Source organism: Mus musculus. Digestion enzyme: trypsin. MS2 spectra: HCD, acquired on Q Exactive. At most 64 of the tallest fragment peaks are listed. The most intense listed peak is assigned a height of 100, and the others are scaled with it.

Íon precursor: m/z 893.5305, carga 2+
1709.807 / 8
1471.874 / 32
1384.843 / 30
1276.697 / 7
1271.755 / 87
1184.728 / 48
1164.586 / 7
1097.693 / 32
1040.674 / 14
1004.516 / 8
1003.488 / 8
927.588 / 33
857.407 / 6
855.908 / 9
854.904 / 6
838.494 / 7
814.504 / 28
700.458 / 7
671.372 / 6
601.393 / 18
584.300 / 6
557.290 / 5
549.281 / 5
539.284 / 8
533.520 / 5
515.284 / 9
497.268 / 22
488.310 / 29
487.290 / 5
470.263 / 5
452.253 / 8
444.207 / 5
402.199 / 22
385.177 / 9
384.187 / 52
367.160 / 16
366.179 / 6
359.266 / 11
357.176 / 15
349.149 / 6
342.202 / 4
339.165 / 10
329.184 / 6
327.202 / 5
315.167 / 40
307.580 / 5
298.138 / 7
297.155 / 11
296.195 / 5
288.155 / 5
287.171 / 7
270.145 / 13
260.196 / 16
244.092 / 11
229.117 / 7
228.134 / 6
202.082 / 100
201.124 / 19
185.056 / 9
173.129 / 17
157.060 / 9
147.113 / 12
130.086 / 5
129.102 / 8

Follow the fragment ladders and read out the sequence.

For the precursor at m/z 893.5305 in charge state 2+, the neutral mass is 1785.046 Da.

We read the y series from the C-terminus, starting from water plus a proton (19.018):
y1 147.113: +128.095 = K
y2 260.196: +113.083 = L/I
y3 359.266: +99.070 = V
y4 488.310: +129.044 = E
y5 601.393: +113.083 = L/I
y6 700.458: +99.065 = V
y7 814.504: +114.046 = N
y8 927.588: +113.084 = L/I
y9 1040.674: +113.086 = L/I
y10 1097.693: +57.019 = G
y11 1184.728: +87.035 = S
y12 1271.755: +87.027 = S
y13 1384.843: +113.088 = L/I
y14 1471.874: +87.031 = S
The gap from the last y ion to the whole peptide (MH+) is 314.18, which corresponds to a gap that may be K + W (this step gives no order)

b ions in order from the N-terminus, measured from a proton (1.007):
b2 202.082: +201.075 = a gap that may be N + S (this step gives no order)
b3 315.167: +113.085 = L/I
b4 402.199: +87.032 = S
b5 515.284: +113.085 = L/I

From these steps alone: <gap 201.075>LSLSSGLLNVLEVLK. Any L could be I.

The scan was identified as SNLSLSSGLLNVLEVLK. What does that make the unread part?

201.075 Da is SN, whose residues add up to 201.075.
Its calculated mass is 1785.025 Da, and the precursor gives 1785.046.

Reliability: very high, 99%
Identified fragments:
147.11  y1
260.20  y2
359.27  y3
488.31  y4
601.39  y5
700.46  y6
814.50  y7
927.59  y8
1040.67  y9
1097.69  y10
1184.73  y11
1271.76  y12
1384.84  y13
1471.87  y14
202.08  b2
315.17  b3
402.20  b4
515.28  b5
129.10  y1-H2O
130.09  y1-NH3
185.06  b2-NH3
297.16  b3-H2O
298.14  b3-NH3
384.19  b4-H2O
497.27  b5-H2O
584.30  b6-H2O
287.17  a3
487.29  a5
173.13  LS-CO internal
201.12  LS internal
228.13  NL internal
229.12  EV internal
270.15  SLS-H2O internal
288.16  SLS internal
327.20  LNV internal
342.20  VLE internal